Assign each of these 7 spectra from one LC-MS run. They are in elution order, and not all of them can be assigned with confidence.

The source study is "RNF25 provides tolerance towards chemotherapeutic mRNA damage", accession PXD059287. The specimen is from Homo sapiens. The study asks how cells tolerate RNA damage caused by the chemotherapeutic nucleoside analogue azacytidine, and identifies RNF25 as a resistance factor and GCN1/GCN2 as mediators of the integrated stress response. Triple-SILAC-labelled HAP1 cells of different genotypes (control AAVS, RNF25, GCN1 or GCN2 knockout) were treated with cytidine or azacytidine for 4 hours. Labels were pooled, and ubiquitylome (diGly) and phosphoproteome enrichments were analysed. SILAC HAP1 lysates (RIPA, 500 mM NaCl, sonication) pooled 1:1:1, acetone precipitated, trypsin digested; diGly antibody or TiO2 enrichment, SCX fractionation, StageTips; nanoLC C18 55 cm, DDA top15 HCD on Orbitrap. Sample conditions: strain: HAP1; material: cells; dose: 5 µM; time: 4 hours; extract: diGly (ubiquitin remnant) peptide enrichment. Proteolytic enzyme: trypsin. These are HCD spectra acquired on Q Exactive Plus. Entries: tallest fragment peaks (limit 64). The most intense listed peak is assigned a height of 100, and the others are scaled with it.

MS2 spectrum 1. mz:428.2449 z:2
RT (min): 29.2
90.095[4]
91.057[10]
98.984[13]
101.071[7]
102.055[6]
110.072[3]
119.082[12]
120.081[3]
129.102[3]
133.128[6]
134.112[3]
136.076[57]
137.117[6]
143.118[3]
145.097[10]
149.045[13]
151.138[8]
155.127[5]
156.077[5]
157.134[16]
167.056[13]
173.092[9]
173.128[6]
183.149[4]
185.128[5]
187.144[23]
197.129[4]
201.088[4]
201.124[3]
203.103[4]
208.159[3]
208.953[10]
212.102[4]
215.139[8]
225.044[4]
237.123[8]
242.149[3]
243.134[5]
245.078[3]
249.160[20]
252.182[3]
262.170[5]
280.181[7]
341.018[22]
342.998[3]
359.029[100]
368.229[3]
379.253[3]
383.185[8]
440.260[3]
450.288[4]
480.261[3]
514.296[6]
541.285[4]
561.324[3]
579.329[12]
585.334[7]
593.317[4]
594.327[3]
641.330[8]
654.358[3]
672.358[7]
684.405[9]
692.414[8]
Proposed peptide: YLEAVEK[Label:2H(4)]
Match probability: 95%
Other candidates: nothing close
Formula: C39H58[2H]4N8O13
Bonds covered: 6 of 6
Taxon: Homo sapiens
Precursor neutral mass: 854.475 Da
Peak identities:
Imm-E 102.055
y(1)-H2O 133.128
y(1)-NH3 134.112
Imm-Y 136.076
y(1) 151.138
a(2) 249.160
y(2)-H2O 262.170
y(2) 280.181
y(3) 379.253
y(4) 450.288
y(5)-H2O 561.324
y(5) 579.329
y(6) 692.414

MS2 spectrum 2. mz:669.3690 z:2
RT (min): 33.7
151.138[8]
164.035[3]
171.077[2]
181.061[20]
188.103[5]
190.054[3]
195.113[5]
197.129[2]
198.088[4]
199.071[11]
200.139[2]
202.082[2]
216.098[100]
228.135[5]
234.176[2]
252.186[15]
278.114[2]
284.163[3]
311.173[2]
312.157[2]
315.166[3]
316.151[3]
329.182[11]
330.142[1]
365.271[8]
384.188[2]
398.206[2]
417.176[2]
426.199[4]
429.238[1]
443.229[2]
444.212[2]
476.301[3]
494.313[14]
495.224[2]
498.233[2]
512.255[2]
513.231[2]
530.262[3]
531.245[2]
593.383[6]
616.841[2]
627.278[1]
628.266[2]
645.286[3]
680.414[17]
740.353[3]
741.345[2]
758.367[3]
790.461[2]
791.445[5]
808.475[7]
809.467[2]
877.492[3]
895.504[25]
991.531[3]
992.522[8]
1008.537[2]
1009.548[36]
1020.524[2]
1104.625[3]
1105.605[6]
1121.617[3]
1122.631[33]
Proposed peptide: SQLNSQSVEITK[Label:2H(4)]
Match probability: 99%
Other candidates: nothing close
Formula: C55H92[2H]4N16O22
Bonds covered: 10 of 11
Taxon: Homo sapiens
Precursor neutral mass: 1336.723 Da
Peak identities:
y(1) 151.138
a(2) 188.103
b(2)-H2O 198.088
b(2)-NH3 199.071
LN-CO internal 200.139
NS internal 202.082
b(2) 216.098
LN internal 228.135
y(2)-H2O 234.176
y(2) 252.186
b(3)-H2O 311.173
b(3)-NH3 312.157
LNS internal 315.166
SVE internal 316.151
b(3) 329.182
NSQ internal 330.142
y(3) 365.271
NSQS internal 417.176
b(4)-NH3 426.199
SVEI internal 429.238
b(4) 443.229
QSVE internal 444.212
y(4)-H2O 476.301
y(4) 494.313
b(5)-NH3 513.231
b(5) 530.262
y(5) 593.383
y(11)-H2O²⁺ 616.841
y(6) 680.414
y(7)-H2O 790.461
y(7)-NH3 791.445
y(7) 808.475
y(8)-H2O 877.492
y(8) 895.504
y(9)-H2O 991.531
y(9)-NH3 992.522
y(9) 1009.548
y(10)-H2O 1104.625
y(10)-NH3 1105.605
y(10) 1122.631

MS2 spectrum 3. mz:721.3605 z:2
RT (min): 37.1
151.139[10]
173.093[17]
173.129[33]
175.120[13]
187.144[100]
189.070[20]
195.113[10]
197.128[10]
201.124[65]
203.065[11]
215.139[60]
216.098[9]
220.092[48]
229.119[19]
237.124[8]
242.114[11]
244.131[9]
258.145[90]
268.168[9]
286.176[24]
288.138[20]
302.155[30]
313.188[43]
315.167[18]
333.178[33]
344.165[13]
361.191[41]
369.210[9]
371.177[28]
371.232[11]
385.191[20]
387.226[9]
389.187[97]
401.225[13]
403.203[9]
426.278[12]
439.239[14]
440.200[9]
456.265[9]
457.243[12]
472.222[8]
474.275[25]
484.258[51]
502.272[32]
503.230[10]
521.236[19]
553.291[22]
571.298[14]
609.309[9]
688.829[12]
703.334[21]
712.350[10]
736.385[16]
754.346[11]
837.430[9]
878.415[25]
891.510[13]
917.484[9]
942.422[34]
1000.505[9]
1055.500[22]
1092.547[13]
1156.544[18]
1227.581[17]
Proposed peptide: TLATLSENNM[Oxidation]EAK[Label:2H(4)]
Match probability: 70%
Other candidates: anything else (30%)
Precursor neutral mass: 1440.706 Da
Peak identities:
y(1) 151.139
a(2) 187.144
b(2)-H2O 197.128
b(2) 215.139
b(3)-H2O 268.168
b(3) 286.176
b(4)-H2O 369.210
b(4) 387.226
precursor-H2O²⁺ 712.350
y(8)-CH4SO 878.415
y(8) 942.422
y(9) 1055.500
y(10)-CH4SO 1092.547
y(10) 1156.544
y(11) 1227.581

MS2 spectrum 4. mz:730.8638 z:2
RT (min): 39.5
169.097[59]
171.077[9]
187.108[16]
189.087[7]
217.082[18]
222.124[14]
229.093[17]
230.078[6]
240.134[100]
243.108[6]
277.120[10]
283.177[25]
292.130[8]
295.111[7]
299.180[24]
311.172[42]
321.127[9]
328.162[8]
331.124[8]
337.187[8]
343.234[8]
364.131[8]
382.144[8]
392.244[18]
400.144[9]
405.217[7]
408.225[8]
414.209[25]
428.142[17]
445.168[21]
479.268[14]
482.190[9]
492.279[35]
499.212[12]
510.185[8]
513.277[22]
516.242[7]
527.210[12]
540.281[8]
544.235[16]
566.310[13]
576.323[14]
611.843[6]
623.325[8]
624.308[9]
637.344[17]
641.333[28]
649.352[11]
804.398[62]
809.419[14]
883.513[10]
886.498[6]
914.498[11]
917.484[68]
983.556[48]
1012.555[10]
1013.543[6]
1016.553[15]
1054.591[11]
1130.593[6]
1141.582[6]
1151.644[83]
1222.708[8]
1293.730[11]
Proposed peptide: TDNNVIYQVDGSK[Label:13C(6)15N(2)]
Match probability: 99%
Other candidates: nothing close
Formula: C55[13C]6H97N15[15N]2O24
Bonds covered: 9 of 12
Taxon: Homo sapiens
Precursor neutral mass: 1459.713 Da
Peak identities:
a(2) 189.087
b(2) 217.082
y(3) 299.180
NNV internal 328.162
b(3) 331.124
y(4) 414.209
b(4)-NH3 428.142
b(4) 445.168
y(5) 513.277
a(5) 516.242
b(5)-NH3 527.210
b(5) 544.235
y(6)-H2O 623.325
y(6)-NH3 624.308
y(6) 641.333
y(7) 804.398
y(8) 917.484
y(9) 1016.553
y(10) 1130.593

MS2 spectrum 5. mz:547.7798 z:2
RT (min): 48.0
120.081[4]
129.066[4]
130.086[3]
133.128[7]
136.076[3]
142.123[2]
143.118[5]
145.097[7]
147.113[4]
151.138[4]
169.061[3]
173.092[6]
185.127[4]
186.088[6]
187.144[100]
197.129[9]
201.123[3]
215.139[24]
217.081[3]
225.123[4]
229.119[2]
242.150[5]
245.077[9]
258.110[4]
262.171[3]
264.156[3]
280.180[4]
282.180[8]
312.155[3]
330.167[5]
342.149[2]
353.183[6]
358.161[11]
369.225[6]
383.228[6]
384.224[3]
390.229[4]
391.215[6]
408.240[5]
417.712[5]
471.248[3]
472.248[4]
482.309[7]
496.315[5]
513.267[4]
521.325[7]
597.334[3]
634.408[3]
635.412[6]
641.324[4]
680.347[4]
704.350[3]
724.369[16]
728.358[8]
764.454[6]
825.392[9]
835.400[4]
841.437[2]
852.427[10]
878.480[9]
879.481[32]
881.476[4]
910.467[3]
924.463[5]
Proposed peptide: ELQC[+125.0477]LTPR[+10.0083]
Match probability: 90%
Other candidates: nothing close
Taxon: Homo sapiens
Precursor neutral mass: 1093.545 Da
Peak identities:
y(1) 185.127
a(2) 215.139
b(2)-H2O 225.123
y(2) 282.180
b(3)-H2O 353.183
y(3) 383.228
y(6)-H2O²⁺ 417.712
y(4) 496.315
y(5) 724.369
y(6)-NH3 835.400
y(6) 852.427

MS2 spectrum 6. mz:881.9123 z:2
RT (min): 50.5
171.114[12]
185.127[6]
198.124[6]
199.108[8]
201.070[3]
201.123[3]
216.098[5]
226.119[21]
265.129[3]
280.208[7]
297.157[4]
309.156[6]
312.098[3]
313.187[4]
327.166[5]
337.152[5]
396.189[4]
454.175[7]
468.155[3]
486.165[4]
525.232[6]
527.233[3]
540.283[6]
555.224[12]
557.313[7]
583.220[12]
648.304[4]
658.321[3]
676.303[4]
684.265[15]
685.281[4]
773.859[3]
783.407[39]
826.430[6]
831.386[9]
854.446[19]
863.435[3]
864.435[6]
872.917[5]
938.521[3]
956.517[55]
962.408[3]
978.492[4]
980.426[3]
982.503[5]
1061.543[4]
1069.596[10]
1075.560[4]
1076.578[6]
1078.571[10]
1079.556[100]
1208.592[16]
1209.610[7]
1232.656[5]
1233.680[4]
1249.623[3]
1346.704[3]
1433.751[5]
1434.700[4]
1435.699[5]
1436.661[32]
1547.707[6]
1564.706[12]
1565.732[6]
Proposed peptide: TPQC[+125.0477]EPQAPEMLQR[+10.0083]
Match probability: 90%
Other candidates: nothing close
Taxon: Homo sapiens
Precursor neutral mass: 1761.810 Da
Peak identities:
a(2) 171.114
y(1) 185.127
PQ-CO internal 198.124
b(2) 199.108
PQ internal 226.119
PQA internal 297.157
b(3)-H2O 309.156
y(2) 313.187
b(3) 327.166
PQC[+125.0477] internal 454.175
QC[+125.0477]E-H2O internal 468.155
QC[+125.0477]E internal 486.165
a(4) 527.233
y(9)²⁺ 540.283
b(4) 555.224
y(4) 557.313
PQC[+125.0477]E internal 583.220
b(5) 684.265
y(12)-H2O²⁺ 773.859
y(6) 783.407
y(13)²⁺ 831.386
y(7) 854.446
precursor-H2O²⁺ 872.917
b(8)-H2O 962.408
b(8) 980.426
y(8) 982.503
y(9)-H2O 1061.543
y(9) 1079.556
y(10) 1208.592
y(11) 1436.661
y(12)-NH3 1547.707
y(12) 1564.706

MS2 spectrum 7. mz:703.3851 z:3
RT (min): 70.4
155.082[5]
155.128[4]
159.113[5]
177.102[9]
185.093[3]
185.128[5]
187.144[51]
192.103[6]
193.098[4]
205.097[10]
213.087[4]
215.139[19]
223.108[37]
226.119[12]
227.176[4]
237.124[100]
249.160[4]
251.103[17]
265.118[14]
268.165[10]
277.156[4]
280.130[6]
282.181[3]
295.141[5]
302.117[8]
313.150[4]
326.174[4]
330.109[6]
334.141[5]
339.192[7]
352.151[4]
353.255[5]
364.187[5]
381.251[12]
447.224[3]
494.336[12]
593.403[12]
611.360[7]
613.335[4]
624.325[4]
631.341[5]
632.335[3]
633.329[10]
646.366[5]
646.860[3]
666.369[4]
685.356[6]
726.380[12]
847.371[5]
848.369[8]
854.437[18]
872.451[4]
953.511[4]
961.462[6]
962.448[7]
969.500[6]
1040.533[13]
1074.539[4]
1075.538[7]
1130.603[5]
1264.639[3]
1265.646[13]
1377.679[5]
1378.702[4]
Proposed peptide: SYPGLLIVPQSVQDNALQR[Label:13C(6)15N(4)]
Match probability: 99%
Other candidates: nothing close
Formula: C87[13C]6H152N22[15N]4O29
Bonds covered: 10 of 18
Taxon: Homo sapiens
Precursor neutral mass: 2107.133 Da
Peak identities:
y(1) 185.128
a(2) 223.108
y(4)²⁺ 249.160
b(2) 251.103
PGL internal 268.165
PQS-H2O internal 295.141
PQS internal 313.150
PGLL internal 381.251
PGLLI internal 494.336
PGLLIV internal 593.403
y(5) 611.360
b(6)-H2O 613.335
y(11)-H2O²⁺ 624.325
b(6) 631.341
y(11)²⁺ 633.329
y(6) 726.380
y(7) 854.437
y(8) 953.511
y(9) 1040.533
y(11) 1265.646